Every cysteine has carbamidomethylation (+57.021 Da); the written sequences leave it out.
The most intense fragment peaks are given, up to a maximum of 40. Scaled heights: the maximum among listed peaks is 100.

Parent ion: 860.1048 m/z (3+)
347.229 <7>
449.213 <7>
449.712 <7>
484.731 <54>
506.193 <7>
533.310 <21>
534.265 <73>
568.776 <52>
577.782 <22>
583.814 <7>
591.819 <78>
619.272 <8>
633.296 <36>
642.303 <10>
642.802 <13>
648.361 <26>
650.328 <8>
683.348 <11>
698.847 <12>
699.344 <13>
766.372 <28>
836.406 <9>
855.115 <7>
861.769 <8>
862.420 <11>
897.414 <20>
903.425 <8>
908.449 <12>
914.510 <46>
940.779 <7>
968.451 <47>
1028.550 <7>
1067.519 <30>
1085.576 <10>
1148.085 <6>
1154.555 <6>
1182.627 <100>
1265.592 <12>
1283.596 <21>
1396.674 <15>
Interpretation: HGLEVTEMAVSELPGNPNAVWTVK (confidence 99%)
Modified residues: none
Formula: C114H180N30O36S
Explained intensity: 88%
Bonds covered: 12 of 23
Order not shown by the fragments: H1-E7, P17-V20, T22-K24
Fragment matches:
347.229 <7> "y3"
449.213 <7> "b8^2+"
449.712 <7> "b8^2+ isotope"
484.731 <54> "b9^2+"
506.193 <7> "?"
533.310 <21> "y4"
534.265 <73> "b10^2+"
568.776 <52> "b11-H2O^2+"
577.782 <22> "b11^2+"
583.814 <7> "?"
591.819 <78> "y11^2+"
619.272 <8> "?"
633.296 <36> "b12-H2O^2+"
642.303 <10> "b12^2+"
642.802 <13> "b12^2+ isotope"
648.361 <26> "y12^2+"
650.328 <8> "?"
683.348 <11> "?"
698.847 <12> "b13^2+"
699.344 <13> "b13^2+ isotope"
766.372 <28> "b7"
836.406 <9> "?"
855.115 <7> "?"
861.769 <8> "?"
862.420 <11> "?"
897.414 <20> "b8"
903.425 <8> "?"
908.449 <12> "?"
914.510 <46> "y8"
940.779 <7> "?"
968.451 <47> "b9"
1028.550 <7> "y9"
1067.519 <30> "b10"
1085.576 <10> "y10"
1148.085 <6> "?"
1154.555 <6> "b11"
1182.627 <100> "y11"
1265.592 <12> "b12-H2O"
1283.596 <21> "b12"
1396.674 <15> "b13"

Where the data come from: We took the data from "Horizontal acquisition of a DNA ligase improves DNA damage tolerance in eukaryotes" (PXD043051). The sample was obtained from Adineta vaga. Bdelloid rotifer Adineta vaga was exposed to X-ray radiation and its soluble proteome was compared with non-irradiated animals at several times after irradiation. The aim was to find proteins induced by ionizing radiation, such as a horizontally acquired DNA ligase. The sample: material: whole animal soluble protein extract. The digestion used trypsin. The data come from timsTOF Pro.